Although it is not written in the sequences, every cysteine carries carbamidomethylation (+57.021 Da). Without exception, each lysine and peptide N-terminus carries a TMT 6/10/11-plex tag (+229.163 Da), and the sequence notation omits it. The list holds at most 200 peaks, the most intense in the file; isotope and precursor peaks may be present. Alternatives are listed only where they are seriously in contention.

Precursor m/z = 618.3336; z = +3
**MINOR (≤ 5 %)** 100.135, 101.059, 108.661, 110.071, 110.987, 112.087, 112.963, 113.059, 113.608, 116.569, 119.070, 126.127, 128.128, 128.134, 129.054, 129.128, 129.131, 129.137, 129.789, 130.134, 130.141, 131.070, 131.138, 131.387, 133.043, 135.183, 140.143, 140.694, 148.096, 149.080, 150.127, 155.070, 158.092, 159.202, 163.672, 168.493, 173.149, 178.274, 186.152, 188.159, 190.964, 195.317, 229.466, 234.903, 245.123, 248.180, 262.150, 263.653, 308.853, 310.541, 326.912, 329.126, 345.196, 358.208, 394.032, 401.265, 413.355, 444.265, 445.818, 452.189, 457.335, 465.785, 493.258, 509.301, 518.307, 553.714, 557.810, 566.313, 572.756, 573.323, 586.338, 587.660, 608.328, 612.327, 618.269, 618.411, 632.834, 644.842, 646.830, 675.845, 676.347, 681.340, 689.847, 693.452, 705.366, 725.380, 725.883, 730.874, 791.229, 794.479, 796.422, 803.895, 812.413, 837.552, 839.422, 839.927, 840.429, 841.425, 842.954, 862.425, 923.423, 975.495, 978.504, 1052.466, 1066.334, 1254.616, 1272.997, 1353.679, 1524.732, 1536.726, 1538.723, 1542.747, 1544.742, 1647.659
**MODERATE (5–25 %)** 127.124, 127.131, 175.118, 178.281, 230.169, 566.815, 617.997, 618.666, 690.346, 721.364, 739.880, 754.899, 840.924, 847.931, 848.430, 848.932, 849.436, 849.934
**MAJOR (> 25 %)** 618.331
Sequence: DVKESDCSVLSR [99%]
Modifications: only the fixed ones | Elemental formula: C71[13C]8H135N19[15N]2O27S | Mass error: +1.3 ppm | Matched intensity: 57% | Peptide ends: one end was not made by the enzyme | Order taken from the database: none
Fragment matches: 618.33 parent+++, 127.12 reporter, 690.35 b8++, 721.36 y6, 754.90 y11++, 566.82 b6++, 739.88 b9++, 175.12 y1, 618.67 parent+++ M+1, 127.13 reporter, 230.17 tag ion, 129.13 reporter, 345.20 b1, 130.14 reporter, 681.34 b8-H2O++, 129.14 reporter, 923.42 y8, 646.83 b7++, 126.13 reporter, 128.13 reporter, 612.33 parent-H2O+++, 130.13 reporter, 796.42 b10++, 730.87 b9-H2O++, 131.14 reporter, 465.79 b4++, 705.37 y10++, 1052.47 y9, 245.12 y2-NH3, 401.27 b3++, 128.13 reporter, 158.09 y1-NH3, 557.81 b6-H2O++, 358.21 y3-NH3, 509.30 b5++, 262.15 y2, 444.27 b2, 112.09 Imm-R-NH3, 133.04 Imm-C(cam), 129.13 reporter

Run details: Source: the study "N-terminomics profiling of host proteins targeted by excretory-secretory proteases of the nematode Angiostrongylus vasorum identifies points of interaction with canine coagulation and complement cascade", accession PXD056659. The study's record names Canis lupus familiaris and Angiostrongylus vasorum. Experimental condition: material: plasma (citrate); health: healthy; tmt channels: Angiostrongylus vasorum ESP-treated and PBS control, 5 dogs each; extract: post-polymer N-terminal peptides (TAILS). Proteolysis was carried out with trypsin. Instrument = Orbitrap Fusion Lumos; fragmentation = HCD.